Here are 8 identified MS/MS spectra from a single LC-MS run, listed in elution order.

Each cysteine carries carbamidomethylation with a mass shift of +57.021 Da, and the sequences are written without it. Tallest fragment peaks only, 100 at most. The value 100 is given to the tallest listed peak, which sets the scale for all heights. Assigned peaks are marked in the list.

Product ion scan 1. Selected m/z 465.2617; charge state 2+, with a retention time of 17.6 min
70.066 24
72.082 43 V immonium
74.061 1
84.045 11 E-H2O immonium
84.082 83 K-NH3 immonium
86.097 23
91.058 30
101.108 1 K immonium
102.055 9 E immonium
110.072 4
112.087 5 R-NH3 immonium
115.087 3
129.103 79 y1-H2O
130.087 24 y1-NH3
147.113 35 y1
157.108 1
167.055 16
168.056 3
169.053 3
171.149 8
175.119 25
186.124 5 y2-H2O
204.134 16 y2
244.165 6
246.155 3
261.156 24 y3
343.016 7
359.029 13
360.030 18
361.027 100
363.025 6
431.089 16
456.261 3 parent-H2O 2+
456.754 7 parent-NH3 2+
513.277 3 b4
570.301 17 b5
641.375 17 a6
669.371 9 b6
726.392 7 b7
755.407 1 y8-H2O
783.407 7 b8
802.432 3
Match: RQVEGVGGK [firm]
Elemental formula: C38H68N14O13

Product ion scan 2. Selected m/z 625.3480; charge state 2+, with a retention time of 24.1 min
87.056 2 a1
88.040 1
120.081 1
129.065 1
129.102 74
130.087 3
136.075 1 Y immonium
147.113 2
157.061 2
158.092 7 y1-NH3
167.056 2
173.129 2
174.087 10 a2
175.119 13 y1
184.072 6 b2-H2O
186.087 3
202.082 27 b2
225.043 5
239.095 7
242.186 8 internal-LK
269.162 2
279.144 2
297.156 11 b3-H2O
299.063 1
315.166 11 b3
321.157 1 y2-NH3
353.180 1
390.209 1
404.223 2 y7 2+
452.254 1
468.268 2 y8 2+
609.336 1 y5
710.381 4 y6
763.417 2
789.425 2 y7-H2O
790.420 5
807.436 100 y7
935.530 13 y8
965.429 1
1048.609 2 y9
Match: NSLKPTATVYR [firm]
Elemental formula: C55H92N16O17

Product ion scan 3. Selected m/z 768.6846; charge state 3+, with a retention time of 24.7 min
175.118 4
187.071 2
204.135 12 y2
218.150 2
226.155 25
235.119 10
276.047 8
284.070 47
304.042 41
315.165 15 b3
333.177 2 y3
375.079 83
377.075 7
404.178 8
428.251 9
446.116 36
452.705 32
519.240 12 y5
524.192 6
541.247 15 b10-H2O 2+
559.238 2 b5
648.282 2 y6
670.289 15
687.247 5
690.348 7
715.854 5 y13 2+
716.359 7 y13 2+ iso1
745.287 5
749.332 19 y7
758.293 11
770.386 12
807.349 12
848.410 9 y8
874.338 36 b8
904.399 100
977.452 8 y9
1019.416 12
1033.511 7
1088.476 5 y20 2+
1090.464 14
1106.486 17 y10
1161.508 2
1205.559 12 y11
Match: KADEDGEEPKVEEVTEGEEGK [firm]
Elemental formula: C94H150N24O43

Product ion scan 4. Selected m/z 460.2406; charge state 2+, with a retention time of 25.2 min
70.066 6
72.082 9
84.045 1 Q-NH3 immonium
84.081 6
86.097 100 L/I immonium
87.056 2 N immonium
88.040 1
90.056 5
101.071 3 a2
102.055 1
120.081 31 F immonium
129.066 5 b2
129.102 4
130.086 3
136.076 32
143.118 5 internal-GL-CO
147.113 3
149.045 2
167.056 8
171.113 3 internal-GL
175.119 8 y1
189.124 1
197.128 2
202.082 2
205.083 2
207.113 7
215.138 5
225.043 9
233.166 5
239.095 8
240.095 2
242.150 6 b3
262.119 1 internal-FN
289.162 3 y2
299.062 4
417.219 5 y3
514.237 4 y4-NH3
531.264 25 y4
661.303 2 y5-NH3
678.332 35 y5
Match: AGLFNQNR [firm]
Elemental formula: C39H62N14O12

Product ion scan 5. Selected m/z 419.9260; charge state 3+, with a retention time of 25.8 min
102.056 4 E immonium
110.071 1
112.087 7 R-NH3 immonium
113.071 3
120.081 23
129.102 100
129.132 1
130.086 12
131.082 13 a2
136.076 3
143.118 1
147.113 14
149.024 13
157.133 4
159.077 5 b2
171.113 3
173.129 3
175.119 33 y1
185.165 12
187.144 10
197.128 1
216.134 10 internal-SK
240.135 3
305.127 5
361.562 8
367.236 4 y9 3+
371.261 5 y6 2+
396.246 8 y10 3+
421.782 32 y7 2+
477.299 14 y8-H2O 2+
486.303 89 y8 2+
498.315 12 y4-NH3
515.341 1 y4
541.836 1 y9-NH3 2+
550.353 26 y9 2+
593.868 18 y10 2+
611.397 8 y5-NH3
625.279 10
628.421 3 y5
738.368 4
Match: ASKETILALRR [firm]
Elemental formula: C54H100N18O16

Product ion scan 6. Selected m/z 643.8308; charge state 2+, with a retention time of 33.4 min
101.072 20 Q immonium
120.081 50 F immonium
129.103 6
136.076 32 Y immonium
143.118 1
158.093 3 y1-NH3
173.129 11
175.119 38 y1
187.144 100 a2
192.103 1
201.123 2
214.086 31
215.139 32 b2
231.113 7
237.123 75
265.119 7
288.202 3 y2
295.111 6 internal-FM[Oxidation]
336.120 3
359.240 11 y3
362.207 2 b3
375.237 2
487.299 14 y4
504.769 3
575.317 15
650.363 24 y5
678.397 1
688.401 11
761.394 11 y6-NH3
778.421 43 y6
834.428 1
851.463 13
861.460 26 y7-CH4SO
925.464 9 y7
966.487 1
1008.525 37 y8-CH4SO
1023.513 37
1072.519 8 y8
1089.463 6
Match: TLFM[Oxidation]QYQALR [firm]
Elemental formula: C58H91N15O16S

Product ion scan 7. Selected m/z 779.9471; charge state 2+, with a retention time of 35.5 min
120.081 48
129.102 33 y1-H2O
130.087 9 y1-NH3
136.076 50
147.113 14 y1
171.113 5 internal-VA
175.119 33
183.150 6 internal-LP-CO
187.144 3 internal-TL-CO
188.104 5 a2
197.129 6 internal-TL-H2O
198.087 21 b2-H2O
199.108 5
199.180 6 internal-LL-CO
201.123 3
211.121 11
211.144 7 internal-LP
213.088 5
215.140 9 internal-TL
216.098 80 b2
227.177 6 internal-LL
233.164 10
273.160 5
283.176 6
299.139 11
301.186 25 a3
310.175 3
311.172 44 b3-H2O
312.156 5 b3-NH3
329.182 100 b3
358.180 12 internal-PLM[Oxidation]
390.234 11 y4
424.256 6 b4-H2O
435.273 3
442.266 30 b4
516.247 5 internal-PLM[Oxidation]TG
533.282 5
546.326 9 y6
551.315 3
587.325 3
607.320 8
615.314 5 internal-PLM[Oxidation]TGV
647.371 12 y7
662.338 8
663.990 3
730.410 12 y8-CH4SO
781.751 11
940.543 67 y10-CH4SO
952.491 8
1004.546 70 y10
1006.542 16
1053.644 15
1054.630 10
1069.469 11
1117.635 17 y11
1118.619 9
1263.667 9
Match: NTLLLPLM[Oxidation]TGVAATK [firm]
Elemental formula: C69H123N17O21S

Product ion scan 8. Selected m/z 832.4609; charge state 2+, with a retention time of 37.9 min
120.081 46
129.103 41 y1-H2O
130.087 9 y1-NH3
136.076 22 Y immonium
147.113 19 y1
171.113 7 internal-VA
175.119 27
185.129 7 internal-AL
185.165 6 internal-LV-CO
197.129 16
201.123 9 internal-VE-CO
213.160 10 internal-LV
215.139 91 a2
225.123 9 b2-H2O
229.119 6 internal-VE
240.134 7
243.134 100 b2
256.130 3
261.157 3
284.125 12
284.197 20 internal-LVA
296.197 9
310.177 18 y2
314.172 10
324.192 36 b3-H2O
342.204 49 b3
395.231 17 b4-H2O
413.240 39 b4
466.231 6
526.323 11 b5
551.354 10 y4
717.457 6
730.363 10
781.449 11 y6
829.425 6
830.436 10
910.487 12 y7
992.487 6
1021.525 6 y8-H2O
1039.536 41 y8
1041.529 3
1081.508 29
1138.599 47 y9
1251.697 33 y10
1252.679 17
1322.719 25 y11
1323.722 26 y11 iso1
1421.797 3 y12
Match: ELVALVEETEKLYK [firm]
Elemental formula: C76H126N16O25

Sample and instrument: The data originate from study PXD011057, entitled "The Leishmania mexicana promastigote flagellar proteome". Sample: Leishmania mexicana MHOM/GT/2001/U1103. The study defines the protein composition of the Leishmania mexicana promastigote flagellum. Promastigotes were deflagellated by calcium shock and mechanical shearing; isolated flagella and deflagellated cell bodies were each split into detergent-soluble and detergent-insoluble fractions, and the four fractions were compared by label-free spectral index quantitation (SINQ) to find proteins enriched in each. Sample conditions: run type: fraction series; time: promastigote stage; material: deflagellated cell bodies; extract: detergent-soluble (1% octylglucoside supernatant); fraction: gel slice 3. Proteins were subjected to digestion with trypsin. Instrument used: Q Exactive.